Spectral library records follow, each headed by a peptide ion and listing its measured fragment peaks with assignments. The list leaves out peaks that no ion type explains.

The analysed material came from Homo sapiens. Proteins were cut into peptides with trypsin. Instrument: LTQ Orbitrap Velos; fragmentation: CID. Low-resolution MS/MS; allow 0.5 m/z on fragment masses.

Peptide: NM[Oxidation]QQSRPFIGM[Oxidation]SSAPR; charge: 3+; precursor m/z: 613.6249
(262.13 8) = b2
(343.27 6) = y3
(503.29 12) = b8^2
(517.24 13) = y5
(559.98 14) = b9^2
(575.77 26) = y15^3
(661.47 30) = y12^2
(664.26 7) = y6
(721.43 23) = y7
(722.48 9) = y7 M+1
(725.48 40) = y13^2
(761.40 10) = b6
(789.77 100) = y14^2
ID confidence: 0.99

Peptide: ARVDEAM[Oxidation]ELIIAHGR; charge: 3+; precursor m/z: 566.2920
(277.20 29) = y5^2 or b5-H2O^2
(369.19 38) = y3
(395.22 17) = b7^2
(440.18 79) = y4
(441.23 29) = y4 M+1
(454.74 20) = y8^2
(459.64 43) = b8^2
(516.55 36) = b9^2
(554.29 100) = b5-NH3
(555.46 32) = b5-NH3 M+1
(560.42 28) = prec-H2O^3
(666.40 60) = y6
(733.43 20) = b13^2
(890.55 18) = y8-H2O
(918.51 34) = b8
(919.52 15) = b8 M+1
ID confidence: 0.99

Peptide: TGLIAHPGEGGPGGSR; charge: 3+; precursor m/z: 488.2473
(175.13 5) = y1
(272.09 11) = b3
(376.12 2) = y4
(385.21 9) = b4
(435.71 29) = y10^2 or y14^3
(456.38 7) = b5
(504.36 5) = y11^2
(539.90 76) = y12^2
(593.35 5) = b6
(596.58 100) = y13^2
(601.28 4) = b14^2
(653.10 56) = y14^2
(681.51 21) = y15^2
(870.43 8) = y10
ID confidence: 0.99